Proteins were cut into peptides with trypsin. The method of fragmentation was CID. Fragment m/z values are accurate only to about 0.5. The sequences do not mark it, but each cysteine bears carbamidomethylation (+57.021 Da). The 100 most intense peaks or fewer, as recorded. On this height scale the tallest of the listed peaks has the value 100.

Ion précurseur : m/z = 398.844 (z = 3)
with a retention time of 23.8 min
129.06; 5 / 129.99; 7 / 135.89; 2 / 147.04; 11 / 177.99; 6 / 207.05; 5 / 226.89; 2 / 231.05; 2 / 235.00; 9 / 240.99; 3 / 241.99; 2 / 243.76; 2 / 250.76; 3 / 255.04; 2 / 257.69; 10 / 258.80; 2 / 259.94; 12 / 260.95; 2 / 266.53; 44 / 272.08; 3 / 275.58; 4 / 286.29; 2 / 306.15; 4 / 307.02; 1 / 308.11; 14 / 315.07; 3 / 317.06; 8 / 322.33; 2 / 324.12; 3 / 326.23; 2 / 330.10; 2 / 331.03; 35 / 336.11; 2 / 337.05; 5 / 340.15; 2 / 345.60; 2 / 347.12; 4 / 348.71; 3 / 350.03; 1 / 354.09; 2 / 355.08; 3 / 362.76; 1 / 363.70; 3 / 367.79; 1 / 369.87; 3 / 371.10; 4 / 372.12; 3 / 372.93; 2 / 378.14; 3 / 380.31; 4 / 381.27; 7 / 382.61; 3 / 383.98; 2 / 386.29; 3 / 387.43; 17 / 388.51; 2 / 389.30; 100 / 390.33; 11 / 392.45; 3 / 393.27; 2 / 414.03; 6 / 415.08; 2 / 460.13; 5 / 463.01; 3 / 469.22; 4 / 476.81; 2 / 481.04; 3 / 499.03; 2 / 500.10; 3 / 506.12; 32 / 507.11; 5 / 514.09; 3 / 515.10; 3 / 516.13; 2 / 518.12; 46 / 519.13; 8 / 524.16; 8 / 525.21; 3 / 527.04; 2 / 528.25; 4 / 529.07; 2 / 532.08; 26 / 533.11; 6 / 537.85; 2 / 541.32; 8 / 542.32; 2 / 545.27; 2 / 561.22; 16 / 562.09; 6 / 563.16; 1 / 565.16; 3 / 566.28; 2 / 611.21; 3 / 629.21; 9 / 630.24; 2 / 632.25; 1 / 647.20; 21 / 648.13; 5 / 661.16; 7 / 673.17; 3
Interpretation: EQMECQLEK (90%)
Chemical formula: C47H79N13O19S2
Calculated mass: 1193.5057 Da
Explained intensity: 28%
Bonds covered: 3 of 8
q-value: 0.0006
Neutral mass: 1193.510 Da
Order not fixed by the main ion series: E1-E4, C5-Q6, L7-E8
Matched peaks: y3 389.30 | b4 518.12 | b4²⁺ 259.94 | y3 iso1 390.33 | y1 147.04 | b4 iso1 519.13